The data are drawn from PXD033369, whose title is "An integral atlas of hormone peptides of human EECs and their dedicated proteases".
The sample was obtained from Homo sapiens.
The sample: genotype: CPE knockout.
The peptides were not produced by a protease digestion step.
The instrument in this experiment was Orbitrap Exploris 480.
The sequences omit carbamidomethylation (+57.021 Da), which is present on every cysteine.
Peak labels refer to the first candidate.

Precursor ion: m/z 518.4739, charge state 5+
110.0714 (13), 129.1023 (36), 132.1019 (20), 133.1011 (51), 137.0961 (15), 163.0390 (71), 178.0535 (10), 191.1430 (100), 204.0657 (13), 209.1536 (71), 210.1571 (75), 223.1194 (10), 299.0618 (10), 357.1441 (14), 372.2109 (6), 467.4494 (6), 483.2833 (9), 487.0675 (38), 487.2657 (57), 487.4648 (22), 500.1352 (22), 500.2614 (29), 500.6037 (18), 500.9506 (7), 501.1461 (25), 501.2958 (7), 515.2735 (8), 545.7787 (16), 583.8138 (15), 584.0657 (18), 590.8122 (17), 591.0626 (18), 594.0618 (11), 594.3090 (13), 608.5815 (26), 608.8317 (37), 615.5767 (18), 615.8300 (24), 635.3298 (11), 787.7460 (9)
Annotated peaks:
* 635.3298 = y11++
* 500.2614 = y13+++ +TK
* 545.7787 = b9++
Rank 1: SKDLLFRDDTKCLASIAKKTYD, low, 60%
Neutral mass: 2587.333 Da